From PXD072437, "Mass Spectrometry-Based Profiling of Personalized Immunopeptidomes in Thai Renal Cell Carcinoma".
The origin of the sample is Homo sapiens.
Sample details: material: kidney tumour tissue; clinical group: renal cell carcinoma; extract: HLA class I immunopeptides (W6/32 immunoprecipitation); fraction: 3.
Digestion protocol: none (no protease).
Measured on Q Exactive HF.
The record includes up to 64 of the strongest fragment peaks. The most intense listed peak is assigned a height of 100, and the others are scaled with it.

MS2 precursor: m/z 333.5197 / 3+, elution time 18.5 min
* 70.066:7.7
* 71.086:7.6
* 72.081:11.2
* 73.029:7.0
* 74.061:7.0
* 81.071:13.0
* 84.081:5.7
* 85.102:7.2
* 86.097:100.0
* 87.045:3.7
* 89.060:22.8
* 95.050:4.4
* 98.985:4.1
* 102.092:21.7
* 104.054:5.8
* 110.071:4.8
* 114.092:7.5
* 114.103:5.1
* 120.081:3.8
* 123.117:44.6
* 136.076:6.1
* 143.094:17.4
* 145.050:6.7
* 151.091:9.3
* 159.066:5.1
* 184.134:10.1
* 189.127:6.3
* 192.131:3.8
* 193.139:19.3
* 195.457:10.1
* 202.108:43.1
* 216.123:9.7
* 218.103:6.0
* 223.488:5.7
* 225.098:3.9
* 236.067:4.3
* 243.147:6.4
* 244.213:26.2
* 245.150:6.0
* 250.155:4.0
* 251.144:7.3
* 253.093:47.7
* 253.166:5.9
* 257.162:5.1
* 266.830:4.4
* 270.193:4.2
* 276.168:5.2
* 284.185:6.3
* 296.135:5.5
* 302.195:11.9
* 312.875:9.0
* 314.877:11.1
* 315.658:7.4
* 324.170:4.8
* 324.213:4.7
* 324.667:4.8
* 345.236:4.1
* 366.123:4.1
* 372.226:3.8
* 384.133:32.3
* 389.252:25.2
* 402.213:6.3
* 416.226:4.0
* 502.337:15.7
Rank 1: DHMIIRTL - 0.98
Mods: none
Share of listed intensity explained: 35%
Bonds covered: 4 of 7
Taxon: Homo sapiens
Residues whose order the peaks leave open: D1-H2, R6-L8
Assigned peaks:
* 70.066:7.7 (none)
* 71.086:7.6 (none)
* 72.081:11.2 (none)
* 73.029:7.0 (none)
* 74.061:7.0 (imm. T)
* 81.071:13.0 (none)
* 84.081:5.7 (none)
* 85.102:7.2 (none)
* 86.097:100.0 (imm. L/I)
* 87.045:3.7 (none)
* 89.060:22.8 (none)
* 95.050:4.4 (none)
* 98.985:4.1 (none)
* 102.092:21.7 (none)
* 104.054:5.8 (imm. M)
* 110.071:4.8 (imm. H)
* 114.092:7.5 (y1-18)
* 114.103:5.1 (none)
* 120.081:3.8 (none)
* 123.117:44.6 (none)
* 136.076:6.1 (none)
* 143.094:17.4 (none)
* 145.050:6.7 (none)
* 151.091:9.3 (none)
* 159.066:5.1 (none)
* 184.134:10.1 (none)
* 189.127:6.3 (none)
* 192.131:3.8 (none)
* 193.139:19.3 (none)
* 195.457:10.1 (none)
* 202.108:43.1 (none)
* 216.123:9.7 (none)
* 218.103:6.0 (none)
* 223.488:5.7 (none)
* 225.098:3.9 (a2)
* 236.067:4.3 (none)
* 243.147:6.4 (none)
* 244.213:26.2 (none)
* 245.150:6.0 (none)
* 250.155:4.0 (none)
* 251.144:7.3 (none)
* 253.093:47.7 (b2)
* 253.166:5.9 (none)
* 257.162:5.1 (none)
* 266.830:4.4 (none)
* 270.193:4.2 (none)
* 276.168:5.2 (none)
* 284.185:6.3 (none)
* 296.135:5.5 (none)
* 302.195:11.9 (none)
* 312.875:9.0 (none)
* 314.877:11.1 (none)
* 315.658:7.4 (none)
* 324.170:4.8 (none)
* 324.213:4.7 (none)
* 324.667:4.8 (none)
* 345.236:4.1 (none)
* 366.123:4.1 (b3-18)
* 372.226:3.8 (y3-17)
* 384.133:32.3 (b3)
* 389.252:25.2 (y3)
* 402.213:6.3 (none)
* 416.226:4.0 (none)
* 502.337:15.7 (y4)